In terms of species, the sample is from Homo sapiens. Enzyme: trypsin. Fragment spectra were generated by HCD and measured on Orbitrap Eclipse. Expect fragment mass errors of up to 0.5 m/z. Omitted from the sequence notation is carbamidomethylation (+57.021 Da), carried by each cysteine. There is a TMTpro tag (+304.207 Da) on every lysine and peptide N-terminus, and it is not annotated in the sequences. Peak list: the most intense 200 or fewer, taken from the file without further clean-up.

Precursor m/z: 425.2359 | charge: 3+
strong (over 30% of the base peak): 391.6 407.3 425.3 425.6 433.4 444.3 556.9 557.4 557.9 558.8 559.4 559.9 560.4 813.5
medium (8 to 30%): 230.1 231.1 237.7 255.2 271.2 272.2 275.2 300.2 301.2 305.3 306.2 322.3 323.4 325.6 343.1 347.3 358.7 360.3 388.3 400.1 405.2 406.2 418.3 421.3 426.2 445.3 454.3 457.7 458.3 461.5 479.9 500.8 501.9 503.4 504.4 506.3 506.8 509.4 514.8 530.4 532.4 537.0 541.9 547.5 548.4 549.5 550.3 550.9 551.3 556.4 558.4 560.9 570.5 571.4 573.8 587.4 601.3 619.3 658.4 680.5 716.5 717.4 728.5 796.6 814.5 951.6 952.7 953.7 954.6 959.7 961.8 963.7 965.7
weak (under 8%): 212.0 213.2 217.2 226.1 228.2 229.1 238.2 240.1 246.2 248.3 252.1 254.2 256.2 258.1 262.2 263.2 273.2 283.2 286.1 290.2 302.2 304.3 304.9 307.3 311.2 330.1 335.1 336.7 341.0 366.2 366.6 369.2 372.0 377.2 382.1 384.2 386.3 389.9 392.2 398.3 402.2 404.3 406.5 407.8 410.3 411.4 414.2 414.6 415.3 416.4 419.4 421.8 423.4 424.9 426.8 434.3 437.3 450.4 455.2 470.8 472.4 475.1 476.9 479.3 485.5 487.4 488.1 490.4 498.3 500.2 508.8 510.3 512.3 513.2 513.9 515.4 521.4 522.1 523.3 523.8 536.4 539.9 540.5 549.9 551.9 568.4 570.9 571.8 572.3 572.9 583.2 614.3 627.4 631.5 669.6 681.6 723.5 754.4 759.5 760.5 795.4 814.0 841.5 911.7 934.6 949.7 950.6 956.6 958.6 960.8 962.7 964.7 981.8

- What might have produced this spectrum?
  RPPSGDNAR [99%]

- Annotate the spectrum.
  y2 at 246.2 | y3 at 360.3 | y8^2 at 407.3 | a1 at 433.4 | b1 at 461.5 | y5 at 532.4 | y6 at 619.3 | y7 at 716.5 | y7 M+1 at 717.4 | y8 at 813.5